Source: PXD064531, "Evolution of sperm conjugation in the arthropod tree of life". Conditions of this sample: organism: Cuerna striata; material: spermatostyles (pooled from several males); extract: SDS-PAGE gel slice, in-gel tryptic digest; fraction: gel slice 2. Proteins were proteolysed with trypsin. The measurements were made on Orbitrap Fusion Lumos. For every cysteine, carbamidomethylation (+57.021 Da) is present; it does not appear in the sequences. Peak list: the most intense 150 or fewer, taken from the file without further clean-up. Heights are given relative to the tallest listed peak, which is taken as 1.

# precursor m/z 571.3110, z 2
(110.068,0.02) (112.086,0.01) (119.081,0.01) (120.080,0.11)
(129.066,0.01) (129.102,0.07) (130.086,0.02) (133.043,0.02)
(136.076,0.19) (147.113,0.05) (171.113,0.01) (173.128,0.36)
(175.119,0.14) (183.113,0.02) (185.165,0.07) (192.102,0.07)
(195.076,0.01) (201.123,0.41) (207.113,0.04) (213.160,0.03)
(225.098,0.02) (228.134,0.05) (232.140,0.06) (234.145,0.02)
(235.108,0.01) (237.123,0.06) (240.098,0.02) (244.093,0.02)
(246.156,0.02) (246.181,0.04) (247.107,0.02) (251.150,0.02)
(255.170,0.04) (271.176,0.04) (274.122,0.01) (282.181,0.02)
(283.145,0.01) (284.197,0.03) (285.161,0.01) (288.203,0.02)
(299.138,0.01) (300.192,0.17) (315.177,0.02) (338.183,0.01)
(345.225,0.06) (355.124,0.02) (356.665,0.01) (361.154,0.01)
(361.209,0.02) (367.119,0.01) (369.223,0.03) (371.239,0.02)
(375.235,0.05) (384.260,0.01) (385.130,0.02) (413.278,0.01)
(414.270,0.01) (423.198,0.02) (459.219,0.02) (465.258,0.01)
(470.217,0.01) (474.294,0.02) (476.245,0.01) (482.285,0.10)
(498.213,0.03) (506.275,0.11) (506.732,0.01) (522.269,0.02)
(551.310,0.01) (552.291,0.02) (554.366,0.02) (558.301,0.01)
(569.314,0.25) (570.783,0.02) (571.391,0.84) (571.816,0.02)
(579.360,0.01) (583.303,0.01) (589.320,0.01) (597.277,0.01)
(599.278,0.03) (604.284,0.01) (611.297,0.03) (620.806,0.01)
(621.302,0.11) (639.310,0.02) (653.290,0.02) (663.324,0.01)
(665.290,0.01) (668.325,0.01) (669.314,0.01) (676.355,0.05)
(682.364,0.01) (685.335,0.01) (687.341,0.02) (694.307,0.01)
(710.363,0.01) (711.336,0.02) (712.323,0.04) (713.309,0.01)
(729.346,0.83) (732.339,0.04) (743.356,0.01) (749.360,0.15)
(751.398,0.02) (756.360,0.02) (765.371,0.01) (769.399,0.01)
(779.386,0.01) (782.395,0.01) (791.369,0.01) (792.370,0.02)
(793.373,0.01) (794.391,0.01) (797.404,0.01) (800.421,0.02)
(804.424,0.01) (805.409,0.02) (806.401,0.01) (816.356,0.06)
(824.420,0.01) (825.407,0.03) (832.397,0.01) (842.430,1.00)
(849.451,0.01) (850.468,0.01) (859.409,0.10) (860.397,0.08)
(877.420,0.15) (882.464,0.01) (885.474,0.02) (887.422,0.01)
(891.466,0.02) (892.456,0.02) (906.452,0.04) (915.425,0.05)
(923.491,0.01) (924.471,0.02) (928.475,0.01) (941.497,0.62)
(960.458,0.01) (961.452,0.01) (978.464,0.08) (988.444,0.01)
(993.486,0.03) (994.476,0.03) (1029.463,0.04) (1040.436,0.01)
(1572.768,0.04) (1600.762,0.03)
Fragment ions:
ion	m/z
y1	175.12
y2	232.14
y3	345.23
y4	482.29
y5	569.31
y5++	285.16
y6	729.35
y7	842.43
y8	941.50
b2	201.12
b3	300.19
b4	413.28
b7	797.40
y4-NH3	465.26
y5-H2O	551.31
y5-NH3	552.29
y6-H2O	711.34
y6-NH3	712.32
y6-NH3++	356.67
y7-H2O	824.42
y7-NH3	825.41
y8-H2O	923.49
y8-NH3	924.47
b2-H2O	183.11
b3-H2O	282.18
b7-H2O	779.39
a2	173.13
a7	769.40
int(LG)	171.11
int(LV-CO)	185.17
int(LV)	213.16
int(SH)	225.10
int(HL)	251.15
int(LC)	274.12
int(SHL)	338.18
int(LCS)	361.15
int(CSH-H2O)	367.12
int(CSH)	385.13
int(LCSH)	498.21
Imm-R-NH3	112.09
Imm-C(cam)	133.04
Interpretation: SLVLCSHLGR [near certain]
Molecular formula: C48H84N16O14S | Intensity explained: 53% | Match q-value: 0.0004 | Order taken from the database: S1-L2